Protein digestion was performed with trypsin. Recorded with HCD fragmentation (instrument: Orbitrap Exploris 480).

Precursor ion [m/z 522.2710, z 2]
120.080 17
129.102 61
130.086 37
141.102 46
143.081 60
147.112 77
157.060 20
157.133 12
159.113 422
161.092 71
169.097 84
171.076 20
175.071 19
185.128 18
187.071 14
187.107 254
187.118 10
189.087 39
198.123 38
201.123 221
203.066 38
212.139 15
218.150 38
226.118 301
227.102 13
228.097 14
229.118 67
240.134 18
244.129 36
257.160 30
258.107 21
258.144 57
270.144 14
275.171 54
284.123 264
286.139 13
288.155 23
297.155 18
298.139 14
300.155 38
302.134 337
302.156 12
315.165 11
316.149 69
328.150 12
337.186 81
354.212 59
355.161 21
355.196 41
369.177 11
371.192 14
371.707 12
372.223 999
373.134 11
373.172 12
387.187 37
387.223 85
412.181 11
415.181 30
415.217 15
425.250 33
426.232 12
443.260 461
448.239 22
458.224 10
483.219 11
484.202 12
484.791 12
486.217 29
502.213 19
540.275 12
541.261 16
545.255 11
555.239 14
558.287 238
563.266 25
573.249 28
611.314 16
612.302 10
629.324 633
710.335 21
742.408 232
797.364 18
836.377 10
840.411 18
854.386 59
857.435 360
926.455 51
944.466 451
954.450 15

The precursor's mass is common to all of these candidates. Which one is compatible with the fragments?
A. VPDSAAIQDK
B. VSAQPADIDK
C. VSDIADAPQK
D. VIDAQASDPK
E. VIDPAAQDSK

Option C. Matched b and y ions stand at 3 for A, 5 for B, 14 for C, 2 for D and 2 for E.

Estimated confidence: 99%
Peak assignments: 129.10 y1-18, 130.09 y1-17, 147.11 y1, 157.13 internal IA-28, 159.11 a2, 169.10 b2-18, 175.07 internal SD-28, 185.13 internal IA, 187.07 internal AD, 187.11 b2, 198.12 internal PQ-28, 201.12 internal DI-28, 203.07 internal SD, 226.12 internal PQ, 229.12 internal DI, 257.16 y2-18, 258.11 internal ADA, 258.14 y2-17, 275.17 y2, 284.12 b3-18, 297.16 internal APQ, 298.14 internal SDI-18, 300.16 internal DIA, 302.13 b3, 315.17 y6(2+), 316.15 internal SDI, 354.21 y3-18, 355.16 internal ADAP, 355.20 y3-17, 371.19 internal IADA, 371.71 y7(2+), 372.22 y3, 387.19 internal SDIA, 387.22 a4, 412.18 internal DAPQ, 415.18 internal DIAD, 415.22 b4, 425.25 y4-18, 426.23 y4-17, 443.26 y4, 540.28 y5-18, 541.26 y5-17, 558.29 y5, 611.31 y6-18, 612.30 y6-17, 629.32 y6, 742.41 y7, 840.41 y8-17, 857.44 y8, 926.46 y9-18, 944.47 y9